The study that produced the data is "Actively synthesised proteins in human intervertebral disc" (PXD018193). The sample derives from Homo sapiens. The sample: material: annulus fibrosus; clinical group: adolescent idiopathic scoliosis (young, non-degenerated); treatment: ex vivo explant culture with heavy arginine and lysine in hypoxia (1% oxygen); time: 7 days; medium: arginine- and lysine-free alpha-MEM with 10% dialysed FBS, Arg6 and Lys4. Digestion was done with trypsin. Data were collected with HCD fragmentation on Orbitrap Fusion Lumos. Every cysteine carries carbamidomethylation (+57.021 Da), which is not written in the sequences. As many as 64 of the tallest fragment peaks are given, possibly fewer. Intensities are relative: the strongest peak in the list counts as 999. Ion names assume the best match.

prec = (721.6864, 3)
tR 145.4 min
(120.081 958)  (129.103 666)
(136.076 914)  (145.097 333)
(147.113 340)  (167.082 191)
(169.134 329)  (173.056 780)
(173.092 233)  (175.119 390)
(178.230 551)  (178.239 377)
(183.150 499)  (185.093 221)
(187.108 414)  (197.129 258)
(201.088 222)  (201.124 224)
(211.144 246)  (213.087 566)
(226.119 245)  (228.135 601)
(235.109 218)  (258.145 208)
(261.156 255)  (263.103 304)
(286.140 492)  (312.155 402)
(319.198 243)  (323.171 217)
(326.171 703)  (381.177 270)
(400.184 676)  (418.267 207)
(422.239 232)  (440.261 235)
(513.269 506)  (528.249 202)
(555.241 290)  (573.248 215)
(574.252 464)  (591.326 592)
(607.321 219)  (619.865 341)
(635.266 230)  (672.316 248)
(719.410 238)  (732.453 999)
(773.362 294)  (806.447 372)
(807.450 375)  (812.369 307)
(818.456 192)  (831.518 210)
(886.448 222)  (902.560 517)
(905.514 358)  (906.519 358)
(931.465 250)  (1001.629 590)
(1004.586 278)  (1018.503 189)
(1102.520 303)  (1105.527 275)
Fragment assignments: 773.362 [y6]; 886.448 [y7 +L]; 1102.520 [y9 +DT]; 173.092 [b2 +TA]; 635.266 [b6]; 145.097 [a2]; 120.081 [Imm-F]; 136.076 [Imm-Y]
Sequence: TAFDEAIAELDTLNEESYK(+4.03) (fair)